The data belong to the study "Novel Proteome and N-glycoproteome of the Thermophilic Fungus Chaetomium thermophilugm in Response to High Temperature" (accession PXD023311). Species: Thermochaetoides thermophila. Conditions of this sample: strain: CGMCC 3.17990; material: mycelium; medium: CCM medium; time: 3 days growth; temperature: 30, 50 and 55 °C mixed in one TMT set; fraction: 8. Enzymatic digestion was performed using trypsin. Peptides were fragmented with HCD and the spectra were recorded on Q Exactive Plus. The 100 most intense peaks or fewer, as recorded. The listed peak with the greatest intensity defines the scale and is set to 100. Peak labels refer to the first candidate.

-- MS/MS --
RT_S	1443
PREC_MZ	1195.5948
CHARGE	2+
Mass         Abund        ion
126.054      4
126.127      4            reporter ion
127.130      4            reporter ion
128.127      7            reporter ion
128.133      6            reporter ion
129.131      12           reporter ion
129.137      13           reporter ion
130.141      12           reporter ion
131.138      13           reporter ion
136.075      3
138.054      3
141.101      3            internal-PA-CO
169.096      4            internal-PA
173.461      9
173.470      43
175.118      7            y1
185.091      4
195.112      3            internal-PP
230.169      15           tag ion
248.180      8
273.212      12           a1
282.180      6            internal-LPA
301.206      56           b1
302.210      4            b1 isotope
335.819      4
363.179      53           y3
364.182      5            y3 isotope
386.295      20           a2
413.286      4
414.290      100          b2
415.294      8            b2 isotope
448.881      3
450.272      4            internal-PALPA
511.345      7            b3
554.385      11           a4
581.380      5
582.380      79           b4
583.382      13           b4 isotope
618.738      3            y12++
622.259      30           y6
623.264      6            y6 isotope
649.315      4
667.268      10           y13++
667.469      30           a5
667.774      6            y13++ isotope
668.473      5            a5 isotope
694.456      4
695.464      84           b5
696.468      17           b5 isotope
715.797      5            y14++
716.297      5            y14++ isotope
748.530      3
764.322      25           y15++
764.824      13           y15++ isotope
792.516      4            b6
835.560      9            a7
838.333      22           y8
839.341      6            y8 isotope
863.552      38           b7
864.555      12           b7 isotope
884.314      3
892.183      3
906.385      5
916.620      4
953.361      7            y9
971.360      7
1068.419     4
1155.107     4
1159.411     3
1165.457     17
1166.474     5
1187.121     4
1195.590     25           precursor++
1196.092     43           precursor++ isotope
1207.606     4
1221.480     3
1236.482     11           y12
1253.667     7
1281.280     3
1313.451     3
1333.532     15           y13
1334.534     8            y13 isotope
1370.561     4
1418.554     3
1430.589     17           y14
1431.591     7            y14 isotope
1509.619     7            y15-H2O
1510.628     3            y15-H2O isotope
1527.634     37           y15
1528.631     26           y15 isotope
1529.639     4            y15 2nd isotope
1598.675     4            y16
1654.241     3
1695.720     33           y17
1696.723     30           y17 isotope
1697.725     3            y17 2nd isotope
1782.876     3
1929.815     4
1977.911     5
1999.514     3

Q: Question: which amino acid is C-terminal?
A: That is arginine (R).

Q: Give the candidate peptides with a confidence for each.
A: [+229.1629]-ALPALPAPPPPGEDTDSGN[+0.9840]GMR
Match probability: 0.98
Competing matches: none close

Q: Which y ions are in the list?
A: y1, y3, y6, y8, y9, y12, y13, y14, y15, y16 and y17.

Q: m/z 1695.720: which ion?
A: Ion: y17. m/z: 1695.720. Corresponds to the last 17 residues (PAPPPPGEDTDSGNGMR), charge 1+.

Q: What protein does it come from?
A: Uncharacterized protein (CTHT_0007020, G0RYK5, Chaetomium thermophilum), residues 128 to 149.

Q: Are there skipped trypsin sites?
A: None.